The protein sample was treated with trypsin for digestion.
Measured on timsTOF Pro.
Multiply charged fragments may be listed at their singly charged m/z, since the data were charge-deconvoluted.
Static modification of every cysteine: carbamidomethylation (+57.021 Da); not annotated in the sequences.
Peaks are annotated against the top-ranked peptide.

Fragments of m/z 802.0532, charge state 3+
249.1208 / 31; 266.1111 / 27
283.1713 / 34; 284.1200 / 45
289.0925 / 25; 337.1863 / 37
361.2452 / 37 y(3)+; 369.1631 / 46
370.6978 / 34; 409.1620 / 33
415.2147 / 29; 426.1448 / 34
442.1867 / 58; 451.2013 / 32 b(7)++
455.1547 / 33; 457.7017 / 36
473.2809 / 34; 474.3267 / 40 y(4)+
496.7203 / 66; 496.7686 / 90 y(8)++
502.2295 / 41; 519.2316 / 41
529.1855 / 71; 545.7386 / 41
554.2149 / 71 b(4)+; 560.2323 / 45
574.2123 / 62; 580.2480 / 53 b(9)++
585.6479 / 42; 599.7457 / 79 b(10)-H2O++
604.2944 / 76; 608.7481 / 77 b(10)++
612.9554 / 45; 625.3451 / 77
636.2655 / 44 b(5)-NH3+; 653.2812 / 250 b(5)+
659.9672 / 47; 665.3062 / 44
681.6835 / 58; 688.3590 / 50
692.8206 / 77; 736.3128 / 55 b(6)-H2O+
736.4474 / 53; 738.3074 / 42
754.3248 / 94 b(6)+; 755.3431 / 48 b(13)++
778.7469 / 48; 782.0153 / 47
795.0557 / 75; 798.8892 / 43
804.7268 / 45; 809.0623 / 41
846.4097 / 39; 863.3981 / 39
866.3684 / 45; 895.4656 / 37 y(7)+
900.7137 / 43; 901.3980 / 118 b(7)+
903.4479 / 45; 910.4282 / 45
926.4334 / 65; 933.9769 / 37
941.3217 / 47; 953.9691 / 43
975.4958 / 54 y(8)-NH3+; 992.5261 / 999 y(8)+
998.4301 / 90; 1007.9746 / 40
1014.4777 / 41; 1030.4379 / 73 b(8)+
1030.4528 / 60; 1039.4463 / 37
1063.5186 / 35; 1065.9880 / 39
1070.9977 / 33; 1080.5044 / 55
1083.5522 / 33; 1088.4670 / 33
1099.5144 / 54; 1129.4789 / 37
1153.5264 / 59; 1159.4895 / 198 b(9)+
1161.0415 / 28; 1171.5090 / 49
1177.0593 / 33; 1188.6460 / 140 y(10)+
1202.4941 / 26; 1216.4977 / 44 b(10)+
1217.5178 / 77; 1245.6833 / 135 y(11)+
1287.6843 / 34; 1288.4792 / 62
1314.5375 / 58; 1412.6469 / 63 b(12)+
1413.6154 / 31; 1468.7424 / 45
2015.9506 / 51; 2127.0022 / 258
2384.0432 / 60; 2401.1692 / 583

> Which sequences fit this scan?
QHCQVTFEEGPVPCNFLLTK (high, 98%)

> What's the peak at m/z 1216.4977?
The ion at m/z 1216.4977 is b(10)+, corresponding to the first 10 residues (QHCQVTFEEG), charge 1+.

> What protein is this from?
Probable carboxypeptidase X1 (Cpxm1, Q9Z100), residues 672 to 691.

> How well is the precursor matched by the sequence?
The calculated value is m/z 802.0523, and the resulting error is +1.1 ppm.